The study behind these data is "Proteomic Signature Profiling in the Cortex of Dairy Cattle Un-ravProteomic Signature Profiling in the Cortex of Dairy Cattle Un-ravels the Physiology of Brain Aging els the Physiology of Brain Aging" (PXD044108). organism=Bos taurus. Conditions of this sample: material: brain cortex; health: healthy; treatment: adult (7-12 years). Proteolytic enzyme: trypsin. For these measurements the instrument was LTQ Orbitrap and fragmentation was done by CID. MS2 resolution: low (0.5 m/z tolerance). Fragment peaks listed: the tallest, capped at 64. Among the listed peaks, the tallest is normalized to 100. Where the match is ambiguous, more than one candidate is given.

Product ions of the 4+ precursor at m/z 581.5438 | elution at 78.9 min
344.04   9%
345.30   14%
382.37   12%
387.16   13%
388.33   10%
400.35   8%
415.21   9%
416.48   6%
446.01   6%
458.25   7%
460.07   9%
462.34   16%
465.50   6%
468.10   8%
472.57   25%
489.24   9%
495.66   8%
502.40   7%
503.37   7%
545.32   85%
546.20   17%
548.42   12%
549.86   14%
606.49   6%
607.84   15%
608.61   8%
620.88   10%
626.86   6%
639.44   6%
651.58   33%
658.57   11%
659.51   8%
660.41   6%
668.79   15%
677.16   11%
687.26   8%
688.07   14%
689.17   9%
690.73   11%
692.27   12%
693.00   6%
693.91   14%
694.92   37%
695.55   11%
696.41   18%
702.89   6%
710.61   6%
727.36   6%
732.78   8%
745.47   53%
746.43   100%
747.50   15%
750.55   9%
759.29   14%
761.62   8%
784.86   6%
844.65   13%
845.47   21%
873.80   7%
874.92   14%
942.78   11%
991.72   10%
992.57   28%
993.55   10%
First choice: DKTTLSC(+57.02)QSSGSKPAAQLTWR via the M+1 peak, 0.65; alternatively DKTTLSC(+57.02)Q(+0.98)SSGSKPAAQLTWR, 0.15; alternatively anything else, 0.20
From protein: Cell adhesion molecule 3 (CADM3, A0A3Q1M7P7)
Location: 183-203
Protein's organism: Bos taurus
Measured neutral mass: 2322.146 Da (M+1 peak)
Interpreted peaks, taking the likeliest candidate:
m/z 462.34: y3
m/z 845.47: y7
m/z 942.78: y8
m/z 607.84: y11(2+)
m/z 651.58: y12(2+)
m/z 694.92: y13(2+)
m/z 759.29: y14(2+)
m/z 345.30: b3
m/z 626.86: b12(2+)